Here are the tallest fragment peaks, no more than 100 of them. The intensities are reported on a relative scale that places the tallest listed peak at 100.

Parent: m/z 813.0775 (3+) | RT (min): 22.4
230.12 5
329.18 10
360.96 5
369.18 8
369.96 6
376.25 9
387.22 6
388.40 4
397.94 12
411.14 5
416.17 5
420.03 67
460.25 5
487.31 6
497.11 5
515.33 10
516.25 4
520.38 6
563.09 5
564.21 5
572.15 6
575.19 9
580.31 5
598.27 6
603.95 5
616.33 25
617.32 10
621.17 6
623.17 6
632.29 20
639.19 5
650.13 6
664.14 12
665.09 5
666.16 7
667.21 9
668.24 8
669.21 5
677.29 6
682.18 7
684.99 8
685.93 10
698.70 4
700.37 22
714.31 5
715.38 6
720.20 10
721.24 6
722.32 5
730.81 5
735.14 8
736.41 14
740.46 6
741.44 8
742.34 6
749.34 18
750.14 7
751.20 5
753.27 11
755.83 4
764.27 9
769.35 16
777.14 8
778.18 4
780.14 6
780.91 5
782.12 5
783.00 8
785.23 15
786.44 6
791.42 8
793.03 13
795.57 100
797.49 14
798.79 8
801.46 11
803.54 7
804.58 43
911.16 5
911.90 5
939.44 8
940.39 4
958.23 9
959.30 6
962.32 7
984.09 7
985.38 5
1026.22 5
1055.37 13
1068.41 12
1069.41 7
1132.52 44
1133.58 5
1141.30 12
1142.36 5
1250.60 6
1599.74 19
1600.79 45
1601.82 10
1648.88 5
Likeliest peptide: [TMT6plex]-VSVTPPEESQNSDTPPRPDR
Assignment confidence: near certain
Modifications: a TMT 6/10/11-plex tag on the N-terminus
Elemental formula: C99[13C]4H166N29[15N]O38
Precursor error: +0.9 ppm
Intensity explained: 25%
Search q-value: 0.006
From protein: Tyrosine-protein phosphatase non-receptor type 12 (PTPN12, Q05209)
Protein positions: 506-525
Protein's organism: Homo sapiens
Precursor neutral mass: 2436.211 Da
Peak annotations: 329.18 b1, 387.22 y3, 416.17 b2, 420.03 y7^2, 487.31 a3, 515.33 b3, 516.25 b3 M+1, 598.27 b4-H2O, 616.33 b4, 617.32 b4 M+1, 791.42 b13-H2O^2, 939.44 b7, 940.39 b7 M+1, 1055.37 y19^2, 1068.41 b8, 1069.41 b8 M+1, 1132.52 b19^2, 1599.74 b13

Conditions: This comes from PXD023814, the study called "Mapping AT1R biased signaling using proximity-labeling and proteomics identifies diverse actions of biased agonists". The origin of the sample is Homo sapiens. Experimental condition: material: cells (streptavidin-enriched proximity-labeled proteins); genotype: doxycycline-inducible AT1R-APEX overexpression; extract: biotin-streptavidin enrichment; method: TMT multiplexed labeling, Orbitrap. The digestion used trypsin. These are CID spectra. MS2 resolution: low (0.5 m/z tolerance).